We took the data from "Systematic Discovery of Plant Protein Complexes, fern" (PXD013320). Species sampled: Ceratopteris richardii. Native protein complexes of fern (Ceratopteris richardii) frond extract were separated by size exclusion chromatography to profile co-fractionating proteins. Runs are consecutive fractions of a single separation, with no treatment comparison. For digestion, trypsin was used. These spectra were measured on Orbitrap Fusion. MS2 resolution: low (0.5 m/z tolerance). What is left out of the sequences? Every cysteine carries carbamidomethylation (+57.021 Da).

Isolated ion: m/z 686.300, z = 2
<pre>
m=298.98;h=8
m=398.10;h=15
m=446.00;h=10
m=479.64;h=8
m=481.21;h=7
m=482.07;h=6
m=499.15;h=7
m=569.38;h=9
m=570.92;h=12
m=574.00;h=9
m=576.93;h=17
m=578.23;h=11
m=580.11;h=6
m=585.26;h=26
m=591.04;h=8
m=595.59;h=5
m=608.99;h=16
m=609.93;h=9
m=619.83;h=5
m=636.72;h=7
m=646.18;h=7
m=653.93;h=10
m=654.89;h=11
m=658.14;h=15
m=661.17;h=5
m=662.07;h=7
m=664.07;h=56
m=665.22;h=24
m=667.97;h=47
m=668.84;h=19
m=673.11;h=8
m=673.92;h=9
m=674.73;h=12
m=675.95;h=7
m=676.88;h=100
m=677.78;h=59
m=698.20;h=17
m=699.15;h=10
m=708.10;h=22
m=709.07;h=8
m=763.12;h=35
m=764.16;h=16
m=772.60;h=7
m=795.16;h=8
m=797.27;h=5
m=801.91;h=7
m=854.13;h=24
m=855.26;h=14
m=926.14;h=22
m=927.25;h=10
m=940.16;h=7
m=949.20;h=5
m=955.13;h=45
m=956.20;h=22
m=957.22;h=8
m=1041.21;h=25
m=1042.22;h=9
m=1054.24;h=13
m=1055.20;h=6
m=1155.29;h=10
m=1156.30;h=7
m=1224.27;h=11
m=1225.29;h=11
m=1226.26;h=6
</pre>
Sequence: DSQDYVSDSIDK
ID confidence: near certain, 99%
Next best: -
Mods: none | Chemical formula: C56H86N14O26 | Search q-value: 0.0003 | Protein: Uncharacterized protein (KP509_07G019100, A0A8T2UCG8) | Protein positions: 4183-4194 | Species: Ceratopteris richardii | Neutral mass: 1370.585 Da | Stretches of unproven order: D1-S2, D8-D11
Matched peaks: b4 (446.00), y5 (576.93), y10++ (585.26), b5-H2O (591.04), b5 (608.99), y6-H2O (646.18), y6 (664.07), y6 isotope (665.22), p-H2O++ (676.88), b6 (708.10), b6 isotope (709.07), y7 (763.12), y7 isotope (764.16), b7 (795.16), y8 (926.14), y8 isotope (927.25), y9 (1041.21), y9 isotope (1042.22), b11 (1225.29), b11 isotope (1226.26)